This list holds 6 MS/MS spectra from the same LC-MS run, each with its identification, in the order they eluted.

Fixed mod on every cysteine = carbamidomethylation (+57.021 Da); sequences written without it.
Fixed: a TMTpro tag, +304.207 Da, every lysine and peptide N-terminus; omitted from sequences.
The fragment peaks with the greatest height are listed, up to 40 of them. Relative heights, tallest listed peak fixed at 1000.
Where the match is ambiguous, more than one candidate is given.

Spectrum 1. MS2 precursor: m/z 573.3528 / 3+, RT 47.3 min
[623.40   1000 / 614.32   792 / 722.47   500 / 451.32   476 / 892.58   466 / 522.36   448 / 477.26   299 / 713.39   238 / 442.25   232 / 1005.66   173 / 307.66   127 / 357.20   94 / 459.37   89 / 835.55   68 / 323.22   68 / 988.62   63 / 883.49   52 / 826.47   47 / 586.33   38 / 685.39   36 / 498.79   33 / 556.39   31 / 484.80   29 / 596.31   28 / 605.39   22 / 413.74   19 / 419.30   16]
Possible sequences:
  GDHVIGIVTAK (0.99)
Modified residues: only the fixed ones
Mass error: -1.0 ppm
Explained intensity: 95%
Taxon: Homo sapiens
Residues whose order the peaks leave open: G1-D2
Fragment ions: 307.66 b3^2 | 357.20 b4^2 | 413.74 b5^2 | 442.25 b6^2 | 451.32 y1 | 477.26 b2 | 498.79 b7^2 | 522.36 y2 | 586.33 a3 | 596.31 b3-18 | 605.39 y3-18 | 614.32 b3 | 623.40 y3 | 685.39 a4 | 713.39 b4 | 722.47 y4 | 826.47 b5 | 835.55 y5 | 883.49 b6 | 892.58 y6 | 1005.66 y7

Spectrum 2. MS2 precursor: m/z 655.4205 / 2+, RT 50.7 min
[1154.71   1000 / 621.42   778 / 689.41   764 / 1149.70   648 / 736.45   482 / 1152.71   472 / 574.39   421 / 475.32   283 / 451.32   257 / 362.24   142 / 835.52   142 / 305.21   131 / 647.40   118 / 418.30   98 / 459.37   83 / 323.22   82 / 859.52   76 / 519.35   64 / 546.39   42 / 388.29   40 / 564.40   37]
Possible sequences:
  LGVDIGK (0.95)
Modified residues: only the fixed ones
Mass error: +0.2 ppm
Explained intensity: 56%
Taxon: Homo sapiens
Residues whose order the peaks leave open: I5-G6
Fragment ions: 305.21 cleaved tag | 418.30 b1 | 451.32 y1 | 475.32 b2 | 546.39 a3 | 574.39 b3 | 621.42 y3 | 689.41 b4 | 736.45 y4 | 835.52 y5 | 859.52 b6

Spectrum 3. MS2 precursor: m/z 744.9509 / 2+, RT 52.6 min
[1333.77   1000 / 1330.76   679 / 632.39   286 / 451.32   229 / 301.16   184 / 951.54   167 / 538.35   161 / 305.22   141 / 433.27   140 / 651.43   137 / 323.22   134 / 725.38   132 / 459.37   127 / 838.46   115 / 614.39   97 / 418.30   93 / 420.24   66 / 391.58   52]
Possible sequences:
  QYELLSK (0.99)
Modified residues: only the fixed ones
Mass error: +1.9 ppm
Explained intensity: 31%
Taxon: Homo sapiens
Residues whose order the peaks leave open: Y2-E3
Fragment ions: 305.22 cleaved tag | 433.27 b1 | 451.32 y1 | 538.35 y2 | 651.43 y3 | 725.38 b3 | 838.46 b4 | 951.54 b5

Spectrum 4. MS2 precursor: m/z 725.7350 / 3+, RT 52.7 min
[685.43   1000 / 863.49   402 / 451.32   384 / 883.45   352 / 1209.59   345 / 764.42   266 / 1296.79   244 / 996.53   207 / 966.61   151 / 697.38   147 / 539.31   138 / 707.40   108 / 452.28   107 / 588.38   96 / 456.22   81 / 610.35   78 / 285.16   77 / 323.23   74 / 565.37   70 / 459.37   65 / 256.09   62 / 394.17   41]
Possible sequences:
  FSPAGVEGCPALPHK (0.99)
Modified residues: only the fixed ones
Mass error: +1.3 ppm
Explained intensity: 70%
Taxon: Homo sapiens
Residues whose order the peaks leave open: P3-A4, E7-C9, P10-L12
Fragment ions: 451.32 y1 | 452.28 b1 | 539.31 b2 | 588.38 y2 | 685.43 y3 | 697.38 y10-18^2 | 707.40 b4 | 764.42 b5 | 863.49 b6 | 966.61 y6 | 1209.59 b9

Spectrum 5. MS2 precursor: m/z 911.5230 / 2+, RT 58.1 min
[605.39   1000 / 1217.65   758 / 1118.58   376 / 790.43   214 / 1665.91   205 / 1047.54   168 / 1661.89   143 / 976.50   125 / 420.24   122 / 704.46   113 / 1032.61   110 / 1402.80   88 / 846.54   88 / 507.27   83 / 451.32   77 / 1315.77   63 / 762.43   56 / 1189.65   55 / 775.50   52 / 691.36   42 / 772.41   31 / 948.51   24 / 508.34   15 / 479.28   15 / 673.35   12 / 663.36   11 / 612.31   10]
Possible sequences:
  DSPSVWAAVPGK (0.99)
Modified residues: only the fixed ones
Mass error: +1.8 ppm
Explained intensity: 91%
Taxon: Homo sapiens
Residues whose order the peaks leave open: P3-S4
Fragment ions: 420.24 b1 | 451.32 y1 | 479.28 a2 | 507.27 b2 | 508.34 y2 | 605.39 y3 | 612.31 PSVWAA internal | 663.36 a4 | 673.35 b4-18 | 691.36 b4 | 704.46 y4 | 762.43 a5 | 772.41 b5-18 | 775.50 y5 | 790.43 b5 | 846.54 y6 | 948.51 a6 | 976.50 b6 | 1032.61 y7 | 1047.54 b7 | 1118.58 b8 | 1189.65 a9 | 1217.65 b9 | 1315.77 y10 | 1402.80 y11

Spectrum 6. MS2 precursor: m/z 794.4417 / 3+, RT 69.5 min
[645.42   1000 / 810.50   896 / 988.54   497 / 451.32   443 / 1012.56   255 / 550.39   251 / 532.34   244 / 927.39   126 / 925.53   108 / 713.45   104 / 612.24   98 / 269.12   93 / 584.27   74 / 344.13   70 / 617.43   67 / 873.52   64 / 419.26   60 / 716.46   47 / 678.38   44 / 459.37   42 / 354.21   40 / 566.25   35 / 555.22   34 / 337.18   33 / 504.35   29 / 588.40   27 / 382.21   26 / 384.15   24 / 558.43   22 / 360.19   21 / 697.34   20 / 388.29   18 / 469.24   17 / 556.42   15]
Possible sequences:
  NLIPMDPNGLSDPYVK (0.99)
Modified residues: only the fixed ones
Mass error: +3.1 ppm
Explained intensity: 90%
Residues whose order the peaks leave open: P4-M5, P7-L10
Fragment ions: 269.12 PNG internal | 344.13 PMD internal | 360.19 PYV internal | 382.21 PNGL internal | 384.15 DPNG internal | 419.26 b1 | 451.32 y1 | 469.24 PNGLS internal | 504.35 a2 | 532.34 b2 | 550.39 y2 | 555.22 PMDPN internal | 584.27 PNGLSD internal | 612.24 PMDPNG internal | 617.43 a3 | 645.42 b3 | 713.45 y3 | 810.50 y4 | 873.52 b5 | 925.53 y5 | 988.54 b6 | 1012.56 y6

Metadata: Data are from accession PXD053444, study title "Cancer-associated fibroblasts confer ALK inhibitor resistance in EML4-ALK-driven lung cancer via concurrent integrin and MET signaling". organism=Homo sapiens. Urea lysis, reduction/alkylation, Lys-C digestion, TMTpro 16-plex labelling, pooling, high-pH reversed-phase fractionation into 24 concatenated fractions; nanoLC C18 120-min gradient, Q Exactive HF-X, top-20 DDA. Recorded for this sample: run type: fraction series; extract: whole proteome (no phospho-enrichment); tmt channels: vehicle (DMSO) or ALK inhibitor (AL1), monoculture or coculture with fibroblasts, 4 replicates each; fraction: 18.